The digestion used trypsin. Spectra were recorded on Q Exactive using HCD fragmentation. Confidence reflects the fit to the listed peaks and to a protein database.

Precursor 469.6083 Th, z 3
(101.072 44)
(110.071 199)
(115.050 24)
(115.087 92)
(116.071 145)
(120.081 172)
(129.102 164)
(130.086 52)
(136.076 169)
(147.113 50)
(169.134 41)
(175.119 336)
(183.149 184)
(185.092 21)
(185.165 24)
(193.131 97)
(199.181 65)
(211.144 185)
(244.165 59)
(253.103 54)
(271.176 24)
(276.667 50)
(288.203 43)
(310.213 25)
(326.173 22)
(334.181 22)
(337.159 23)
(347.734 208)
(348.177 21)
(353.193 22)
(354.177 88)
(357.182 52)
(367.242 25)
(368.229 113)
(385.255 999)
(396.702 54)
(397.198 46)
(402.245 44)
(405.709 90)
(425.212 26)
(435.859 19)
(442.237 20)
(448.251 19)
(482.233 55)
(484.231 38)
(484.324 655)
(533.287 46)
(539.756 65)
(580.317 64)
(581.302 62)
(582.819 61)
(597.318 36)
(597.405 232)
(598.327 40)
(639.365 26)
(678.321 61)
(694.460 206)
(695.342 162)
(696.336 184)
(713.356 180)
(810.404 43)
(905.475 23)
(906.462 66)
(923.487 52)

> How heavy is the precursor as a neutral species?
1405.803 Da = 3 × (m/z − 1.00728).

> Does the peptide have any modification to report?
Yes. Mods: a diglycine remnant of ubiquitin on K2.

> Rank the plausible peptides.
QK[GG]AGVDPLVPLR
Probability: 99%
Other candidates: n/a

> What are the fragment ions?
101.072: a1
175.119: y1
183.149: int PL-CO
193.131: y3 2+
211.144: int PL
271.176: y2-NH3
288.203: y2
310.213: int PLV
326.173: int DPL
347.734: y6 2+
348.177: b6-H2O 2+
353.193: b2-H2O
354.177: b2-NH3
357.182: b6 2+
367.242: y3-H2O
368.229: y3-NH3
385.255: y3
396.702: b7-H2O 2+
397.198: b7-NH3 2+
405.709: b7 2+
425.212: b3-NH3
442.237: b3
482.233: b4-NH3
484.324: y4
580.317: b5-H2O
581.302: b5-NH3
597.405: y5
598.327: b5
694.460: y6
695.342: b6-H2O
696.336: b6-NH3
713.356: b6
810.404: b7
905.475: b8-H2O
906.462: b8-NH3
923.487: b8

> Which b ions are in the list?
b3, b5, b6, b7 and b8.

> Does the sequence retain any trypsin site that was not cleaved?
There are none.